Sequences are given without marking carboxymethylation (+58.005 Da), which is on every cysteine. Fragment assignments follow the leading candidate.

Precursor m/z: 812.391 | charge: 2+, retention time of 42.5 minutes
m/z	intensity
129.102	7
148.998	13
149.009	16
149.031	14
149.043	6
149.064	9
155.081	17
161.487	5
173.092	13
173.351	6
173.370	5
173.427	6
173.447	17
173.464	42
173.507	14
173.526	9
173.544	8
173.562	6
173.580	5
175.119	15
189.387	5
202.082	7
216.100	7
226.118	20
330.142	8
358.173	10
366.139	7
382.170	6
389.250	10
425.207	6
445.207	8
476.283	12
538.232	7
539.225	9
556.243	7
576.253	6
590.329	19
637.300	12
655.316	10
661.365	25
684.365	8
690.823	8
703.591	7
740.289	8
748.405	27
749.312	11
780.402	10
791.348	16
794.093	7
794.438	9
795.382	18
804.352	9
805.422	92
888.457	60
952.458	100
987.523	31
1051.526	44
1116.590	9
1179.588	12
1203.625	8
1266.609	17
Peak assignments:
175.12	y(1) +R
389.25	y(3) +TL
476.28	y(4) +S
590.33	y(5) +N
661.37	y(6) +A
748.41	y(7) +S
805.42	y(8) +G
952.46	y(9) +M[Oxidation]
1051.53	y(10) +V
1179.59	y(11) +Q
1266.61	y(12) +S
690.82	y(13)++ +N
173.09	b(2) +AT
358.17	b(4) +AN
445.21	b(5) +S
888.46	y(9)-CH4SO
987.52	y(10)-CH4SO
155.08	b(2)-H2O
226.12	b(3)-H2O
556.24	b(6)-NH3
655.32	b(7)-NH3
202.08	int(NS)
216.10	int(SQ)
330.14	int(NSQ)
ID: ATANSQVM[Oxidation]GSANSTLR
Confidence: 99%
Mods: oxidation on M8
Theoretical neutral mass: 1622.7682 Da
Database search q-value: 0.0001
Protein match: G-protein coupled receptor family C group 5 member C (GPRC5C, Q9NQ84)
Position in protein: 394-409
Order not fixed by the main ion series: A1-T2, T14-L15

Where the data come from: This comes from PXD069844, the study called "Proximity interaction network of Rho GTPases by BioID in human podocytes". In terms of species, the sample is from Homo sapiens. Sample details: material: immortalized podocytes, streptavidin pulldown; treatment: BioID bait Rac1; genotype: nucleotide-free mutant. Proteins were proteolysed with trypsin. Run on Orbitrap Fusion.